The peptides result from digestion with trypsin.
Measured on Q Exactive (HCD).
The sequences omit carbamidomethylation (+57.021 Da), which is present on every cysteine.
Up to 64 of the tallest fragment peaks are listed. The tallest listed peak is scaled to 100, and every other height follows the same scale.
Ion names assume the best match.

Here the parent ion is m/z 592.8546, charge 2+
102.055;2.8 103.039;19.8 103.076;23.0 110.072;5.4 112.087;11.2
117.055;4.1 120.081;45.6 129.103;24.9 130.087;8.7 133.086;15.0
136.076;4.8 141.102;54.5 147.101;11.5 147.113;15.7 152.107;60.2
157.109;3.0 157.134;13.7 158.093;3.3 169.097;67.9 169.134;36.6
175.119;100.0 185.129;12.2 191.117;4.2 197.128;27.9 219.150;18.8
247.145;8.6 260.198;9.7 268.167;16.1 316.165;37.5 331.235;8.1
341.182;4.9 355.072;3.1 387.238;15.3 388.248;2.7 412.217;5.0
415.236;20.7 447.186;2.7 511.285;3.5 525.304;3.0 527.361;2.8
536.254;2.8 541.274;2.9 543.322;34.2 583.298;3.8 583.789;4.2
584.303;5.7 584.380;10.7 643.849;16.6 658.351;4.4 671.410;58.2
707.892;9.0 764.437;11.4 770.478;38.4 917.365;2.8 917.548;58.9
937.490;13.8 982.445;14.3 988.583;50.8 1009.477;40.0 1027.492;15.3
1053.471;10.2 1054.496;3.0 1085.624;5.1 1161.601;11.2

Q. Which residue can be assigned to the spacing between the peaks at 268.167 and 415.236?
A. The residue mass of phenylalanine (F) is 147.068, which matches the gap of 147.069.

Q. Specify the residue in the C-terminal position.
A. It is lysine (K).

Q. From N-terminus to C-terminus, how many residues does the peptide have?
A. 11 residues long.

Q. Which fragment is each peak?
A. 147.113 [y1] | 260.198 [y2] | 331.235 [y3] | 527.361 [y4] | 584.380 [y5] | 671.410 [y6] | 770.478 [y7] | 917.548 [y8] | 988.583 [y9] | 543.322 [y10^2+] | 197.128 [b2] | 268.167 [b3] | 415.236 [b4] | 658.351 [b7] | 129.103 [y1-H2O] | 130.087 [y1-NH3] | 511.285 [b10-NH3^2+] | 169.134 [a2] | 387.238 [a4] | 316.165 [internal PAF] | 341.182 [internal SGK(cr)] | 412.217 [internal SGK(cr)A] | 120.081 [imm F]

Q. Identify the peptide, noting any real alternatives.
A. VPAFVSGK(cr)ALK (fairly confident, 90%)

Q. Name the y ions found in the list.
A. y1, y2, y3, y4, y5, y6, y7, y8, y9 and y10.

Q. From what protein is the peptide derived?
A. DNA-binding protein HU-alpha (hupA, P0ACF2), residues 76 to 86.

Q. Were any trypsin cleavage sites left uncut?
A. Count: 0.